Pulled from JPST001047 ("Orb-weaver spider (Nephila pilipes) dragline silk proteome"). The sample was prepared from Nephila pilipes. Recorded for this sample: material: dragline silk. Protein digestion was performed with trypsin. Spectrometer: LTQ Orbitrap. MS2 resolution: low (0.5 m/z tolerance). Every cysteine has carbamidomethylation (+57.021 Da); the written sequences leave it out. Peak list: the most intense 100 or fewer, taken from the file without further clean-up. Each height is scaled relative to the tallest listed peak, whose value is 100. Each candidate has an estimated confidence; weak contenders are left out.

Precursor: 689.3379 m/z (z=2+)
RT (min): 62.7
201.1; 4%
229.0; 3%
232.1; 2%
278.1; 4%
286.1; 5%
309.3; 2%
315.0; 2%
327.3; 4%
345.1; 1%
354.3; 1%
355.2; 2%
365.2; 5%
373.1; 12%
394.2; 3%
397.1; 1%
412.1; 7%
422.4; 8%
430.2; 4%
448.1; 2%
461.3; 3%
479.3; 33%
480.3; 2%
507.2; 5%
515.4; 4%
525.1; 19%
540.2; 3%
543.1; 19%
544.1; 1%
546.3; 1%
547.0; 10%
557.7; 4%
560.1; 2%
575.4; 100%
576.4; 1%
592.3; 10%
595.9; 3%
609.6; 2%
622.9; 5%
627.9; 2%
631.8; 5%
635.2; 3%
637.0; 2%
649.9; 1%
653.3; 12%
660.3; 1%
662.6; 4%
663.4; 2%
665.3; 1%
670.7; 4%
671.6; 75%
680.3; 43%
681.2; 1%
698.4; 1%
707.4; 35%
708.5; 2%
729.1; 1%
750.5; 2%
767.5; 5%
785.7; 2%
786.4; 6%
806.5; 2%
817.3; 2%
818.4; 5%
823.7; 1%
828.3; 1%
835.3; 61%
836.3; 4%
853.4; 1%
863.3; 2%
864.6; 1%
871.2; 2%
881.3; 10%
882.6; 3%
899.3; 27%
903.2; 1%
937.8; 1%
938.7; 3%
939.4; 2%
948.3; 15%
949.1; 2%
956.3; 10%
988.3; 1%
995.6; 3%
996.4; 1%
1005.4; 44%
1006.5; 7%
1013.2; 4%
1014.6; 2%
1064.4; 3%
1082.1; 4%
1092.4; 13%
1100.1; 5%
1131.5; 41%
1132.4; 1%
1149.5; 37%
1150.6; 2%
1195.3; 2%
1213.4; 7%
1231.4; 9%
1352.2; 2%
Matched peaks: 278.1 (y2), 365.2 (y3), 479.3 (y5), 592.3 (y6), 707.4 (y7), 835.3 (y8), 948.3 (y9), 1005.4 (y10), 1092.4 (y11), 547.0 (y11^2), 1149.5 (y12), 575.4 (y12^2), 631.8 (y13^2), 229.0 (b2), 286.1 (b3), 373.1 (b4), 430.2 (b5), 543.1 (b6), 786.4 (b8), 899.3 (b9), 956.3 (b10), 1013.2 (b11), 1231.4 (b13), 817.3 (y8-H2O), 818.4 (y8-NH3), 355.2 (b4-H2O), 412.1 (b5-H2O), 525.1 (b6-H2O), 653.3 (b7-H2O), 881.3 (b9-H2O), 1213.4 (b13-H2O), 201.1 (a2), 680.3 (precursor-H2O^2), 480.3 (y5 M+1), 544.1 (b6 M+1), 708.5 (y7 M+1), 836.3 (y8 M+1), 1006.5 (y10 M+1), 1150.6 (y12 M+1)
Peptide call: DLGSGLQDLGGSMK
ID confidence: confident, 99%
PTMs: none; Formula: C56H96N16O22S; Error: +0.5 ppm; Intensity explained: 70%; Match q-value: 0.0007; Source protein: Spider silk-constituting element SpiCE-NMa1 (SpiCE-NMa1, A0A8X6R2I0); Position in protein: 110-123; Taxon: Nephila pilipes; Order not shown by the fragments: none